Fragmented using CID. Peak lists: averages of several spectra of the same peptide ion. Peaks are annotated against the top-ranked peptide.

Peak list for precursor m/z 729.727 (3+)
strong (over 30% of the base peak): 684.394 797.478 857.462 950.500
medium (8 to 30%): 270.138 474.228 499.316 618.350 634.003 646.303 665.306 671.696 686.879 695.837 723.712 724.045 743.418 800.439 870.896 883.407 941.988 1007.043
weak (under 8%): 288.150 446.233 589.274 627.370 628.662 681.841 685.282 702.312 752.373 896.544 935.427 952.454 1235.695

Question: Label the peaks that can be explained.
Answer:
| m/z | ion |
|---|---|
| 499.316 | y5 |
| 627.370 | y6 +Q |
| 684.394 | y7 +G |
| 797.478 | y8 +I |
| 896.544 | y9 +V |
| 1235.695 | y12 +PNQ |
| 618.350 | y12²⁺ |
| 686.879 | y13²⁺ +H |
| 743.418 | y14²⁺ +L |
| 800.439 | y15²⁺ +N |
| 857.462 | y16²⁺ +N |
| 950.500 | y17²⁺ +W |
| 634.003 | y17³⁺ |
| 1007.043 | y18²⁺ +I |
| 671.696 | y18³⁺ |
| 288.150 | b3 +SSI |
| 474.228 | b4 +W |
| 702.312 | b6 +NN |
| 952.454 | b8 +LH |
| 646.303 | b11²⁺ +PNQ |
| 695.837 | b12²⁺ +V |
| 752.373 | b13²⁺ +I |
| 941.988 | y17-NH3²⁺ |
| 270.138 | b3-H2O |
| 685.282 | b6-NH3 |
| 935.427 | b8-NH3 |
| 446.233 | a4 |
| 723.712 | precursor-H2O³⁺ |
| 724.045 | precursor-NH3³⁺ |

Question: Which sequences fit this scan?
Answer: SSIWNNLHPNQVIGQPAAIK
Certainty: 99%
Alternatives: none close